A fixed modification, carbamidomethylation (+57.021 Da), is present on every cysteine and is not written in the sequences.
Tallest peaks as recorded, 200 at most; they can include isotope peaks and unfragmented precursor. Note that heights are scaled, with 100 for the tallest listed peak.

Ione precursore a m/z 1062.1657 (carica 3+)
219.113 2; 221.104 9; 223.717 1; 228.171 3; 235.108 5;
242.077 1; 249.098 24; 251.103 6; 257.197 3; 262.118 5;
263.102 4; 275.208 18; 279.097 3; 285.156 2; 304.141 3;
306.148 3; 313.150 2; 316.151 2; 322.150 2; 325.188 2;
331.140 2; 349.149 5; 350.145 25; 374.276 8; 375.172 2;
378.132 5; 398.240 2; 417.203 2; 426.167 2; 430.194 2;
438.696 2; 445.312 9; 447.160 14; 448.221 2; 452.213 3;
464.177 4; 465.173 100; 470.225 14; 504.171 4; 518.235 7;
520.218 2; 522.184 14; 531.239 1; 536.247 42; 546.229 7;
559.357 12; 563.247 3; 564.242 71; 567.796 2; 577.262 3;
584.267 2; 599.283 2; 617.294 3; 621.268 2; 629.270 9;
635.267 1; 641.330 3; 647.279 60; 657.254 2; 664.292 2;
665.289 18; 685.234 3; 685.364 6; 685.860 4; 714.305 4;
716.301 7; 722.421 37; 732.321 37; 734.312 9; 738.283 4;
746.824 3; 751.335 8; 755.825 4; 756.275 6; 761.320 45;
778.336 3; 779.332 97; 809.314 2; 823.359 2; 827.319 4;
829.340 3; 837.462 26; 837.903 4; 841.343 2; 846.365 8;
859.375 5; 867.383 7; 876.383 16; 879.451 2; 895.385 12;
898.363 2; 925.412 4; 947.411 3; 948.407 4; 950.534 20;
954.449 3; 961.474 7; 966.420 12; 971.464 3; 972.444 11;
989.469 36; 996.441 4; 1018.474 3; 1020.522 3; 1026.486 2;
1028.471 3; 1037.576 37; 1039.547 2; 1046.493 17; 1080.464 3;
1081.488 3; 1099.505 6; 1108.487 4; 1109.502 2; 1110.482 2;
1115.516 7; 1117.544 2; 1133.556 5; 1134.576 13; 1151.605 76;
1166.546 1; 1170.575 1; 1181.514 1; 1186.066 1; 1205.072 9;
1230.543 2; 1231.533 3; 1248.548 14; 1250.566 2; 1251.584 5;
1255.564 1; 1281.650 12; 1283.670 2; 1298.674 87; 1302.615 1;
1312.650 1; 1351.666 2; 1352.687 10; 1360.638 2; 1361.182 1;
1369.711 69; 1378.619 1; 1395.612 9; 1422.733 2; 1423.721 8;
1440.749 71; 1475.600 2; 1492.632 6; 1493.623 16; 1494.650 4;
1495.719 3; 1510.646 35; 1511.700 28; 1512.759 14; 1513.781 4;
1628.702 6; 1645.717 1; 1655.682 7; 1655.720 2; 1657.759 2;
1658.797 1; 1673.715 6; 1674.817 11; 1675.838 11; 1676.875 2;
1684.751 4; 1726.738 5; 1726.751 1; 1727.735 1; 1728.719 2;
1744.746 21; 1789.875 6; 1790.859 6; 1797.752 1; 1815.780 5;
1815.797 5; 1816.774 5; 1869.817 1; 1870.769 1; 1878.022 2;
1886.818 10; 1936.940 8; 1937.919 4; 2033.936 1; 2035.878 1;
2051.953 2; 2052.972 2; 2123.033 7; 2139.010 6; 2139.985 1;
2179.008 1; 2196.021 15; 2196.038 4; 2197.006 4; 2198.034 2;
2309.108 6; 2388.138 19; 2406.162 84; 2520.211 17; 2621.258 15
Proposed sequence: (-17.03)-QHTDVTNPLGSDFDYAAAFNSLDYNAVKK (prob. 99%)
Modified residues: cyclisation to pyroglutamate on the N-terminus
Molecular formula: C142H206N36O48
Mass error: -1.0 ppm
Share of listed intensity explained: 75%
Bonds covered: 24 of 28
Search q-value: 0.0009
Protein: Catalase-peroxidase (katG, A0A2J8CR15)
Position in protein: 38-66
Species: Verticillium dahliae
Precursor neutral mass: 3183.475 Da
Fragment ions: internal AF = 219.113; a2 = 221.104; internal VK = 228.171; internal YA = 235.108; b2 = 249.098; internal DY-CO = 251.103; y2-H2O = 257.197; internal FN = 262.118; internal DF = 263.102; y2 = 275.208; internal DY = 279.097; internal NAV = 285.156; internal TNP = 313.150; internal TDV = 316.151; a3 = 322.150; internal NPL = 325.188; internal FNS-H2O = 331.140; internal FNS = 349.149; b3 = 350.145; y3 = 374.276; internal DFD = 378.132; internal FDY = 426.167; internal DVTN = 430.194; b8 2+ = 438.696; y4 = 445.312; b4-H2O = 447.160; internal YNAV = 448.221; internal DYNA = 464.177; b4 = 465.173; internal PLGSD = 470.225; a5 = 536.247; b5-H2O = 546.229; y5 = 559.357; b5 = 564.242; y10-NH3 2+ = 567.796; internal PLGSDF = 617.294; y11-NH3 2+ = 641.330; b6-H2O = 647.279; b6 = 665.289; y12 2+ = 685.364; y12 2+ M+1 = 685.860; y6 = 722.421; b14-H2O 2+ = 746.824; a7 = 751.335; b14 2+ = 755.825; b7-H2O = 761.320; b7 = 779.332; b8 = 876.383; y8 = 950.534; a9 = 961.474; b9-H2O = 971.464; b9-NH3 = 972.444; b9 = 989.469; y18 2+ = 1026.486; b10-H2O = 1028.471; b10 = 1046.493; b11-H2O = 1115.516; y10-NH3 = 1134.576; y10 = 1151.605; b12-H2O = 1230.543; b12-NH3 = 1231.533; b12 = 1248.548; y11-NH3 = 1281.650; y11 = 1298.674; y24-NH3 2+ = 1302.615; y25-H2O 2+ = 1351.666; y12-NH3 = 1352.687; y12 = 1369.711; b13 = 1395.612; y13-H2O = 1422.733; y13-NH3 = 1423.721; y13 = 1440.749; b14-H2O = 1492.632; b14-NH3 = 1493.623; b14 = 1510.646; a15 = 1645.717; b15 = 1673.715; b16-H2O = 1726.738; b16-H2O M+1 = 1727.735; b16 = 1744.746; y16 = 1789.875; b17 = 1815.780; b17 M+1 = 1816.774; b18 = 1886.818; y17 = 1936.940; y19 = 2139.010; y20-NH3 = 2179.008; y20 = 2196.021; y20 M+1 = 2197.006; y21 = 2309.108; y22-H2O = 2388.138; y22 = 2406.162; y23 = 2520.211; y24 = 2621.258

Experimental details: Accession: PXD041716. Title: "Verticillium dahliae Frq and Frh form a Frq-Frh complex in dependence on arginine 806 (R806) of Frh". Sample from Verticillium dahliae JR2. The sample: strain: JR2; material: mycelium; medium: simulated xylem medium; time: 2 days; extract: GFP pull-down eluate. Protein digestion was performed with trypsin. Instrument | Q Exactive HF. The peak lists were processed by MaxQuant, which moves fragments of known charge to their 1+ m/z.